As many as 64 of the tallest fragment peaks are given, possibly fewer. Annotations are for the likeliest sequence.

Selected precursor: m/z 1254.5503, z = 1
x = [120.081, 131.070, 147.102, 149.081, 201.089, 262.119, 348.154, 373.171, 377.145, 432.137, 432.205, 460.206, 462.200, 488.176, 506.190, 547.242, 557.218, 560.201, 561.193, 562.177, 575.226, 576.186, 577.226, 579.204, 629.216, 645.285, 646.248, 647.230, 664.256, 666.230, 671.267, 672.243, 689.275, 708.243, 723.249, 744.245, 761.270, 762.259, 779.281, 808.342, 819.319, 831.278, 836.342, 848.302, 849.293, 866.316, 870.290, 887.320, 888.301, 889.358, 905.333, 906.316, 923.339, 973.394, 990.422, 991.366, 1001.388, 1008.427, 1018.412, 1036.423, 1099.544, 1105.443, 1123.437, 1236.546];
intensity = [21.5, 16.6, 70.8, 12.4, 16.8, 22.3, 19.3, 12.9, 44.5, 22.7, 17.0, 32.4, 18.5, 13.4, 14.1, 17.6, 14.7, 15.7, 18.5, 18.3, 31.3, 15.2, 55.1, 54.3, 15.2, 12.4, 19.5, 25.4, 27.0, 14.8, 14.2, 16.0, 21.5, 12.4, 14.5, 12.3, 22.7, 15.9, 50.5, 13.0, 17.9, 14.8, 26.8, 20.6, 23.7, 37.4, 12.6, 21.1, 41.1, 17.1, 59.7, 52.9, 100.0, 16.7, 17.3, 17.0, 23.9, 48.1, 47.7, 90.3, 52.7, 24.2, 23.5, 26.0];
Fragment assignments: 201.09 -> b2+ +AE, 348.15 -> b3+ +F, 462.20 -> b4+ +N, 577.23 -> b5+ +D, 664.26 -> b6+ +S, 779.28 -> b7+ +D, 866.32 -> b8+ +S, 923.34 -> b9+ +G, 1036.42 -> b10+ +I, 1123.44 -> b11+ +S, 646.25 -> b6-H2O+, 647.23 -> b6-NH3+, 761.27 -> b7-H2O+, 762.26 -> b7-NH3+, 848.30 -> b8-H2O+, 849.29 -> b8-NH3+, 905.33 -> b9-H2O+, 906.32 -> b9-NH3+, 1018.41 -> b10-H2O+, 1105.44 -> b11-H2O+, 1008.43 -> a10+, 1236.55 -> precursor-H2O+, 262.12 -> int(FN), 373.17 -> int(DSGI), 377.15 -> int(FND), 432.14 -> int(NDSD), 506.19 -> int(EFND), 120.08 -> immonium F
Proposed peptides: {"AEFNDSDSGISL": "99%"}
Calculated monoisotopic mass: 1253.5412 Da
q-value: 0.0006
Protein match: Nuclear factor erythroid 2-related factor 2 (NFE2L2, Q16236)
Protein positions: 337-348
Neutral mass: 1253.543 Da
Stretches of unproven order: A1-E2

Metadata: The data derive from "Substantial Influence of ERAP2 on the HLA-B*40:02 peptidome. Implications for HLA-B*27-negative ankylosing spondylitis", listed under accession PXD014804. The biological source of the sample is Homo sapiens. Recorded for this sample: strain: HMy2.C1R transfected with HLA-B*40:02; material: B lymphoblastoid cells; extract: HLA class I-bound peptides (W6/32 immunoaffinity, acid elution). Data were acquired on peptides that had not been treated with a protease. Spectra from Q Exactive, fragmentation method HCD.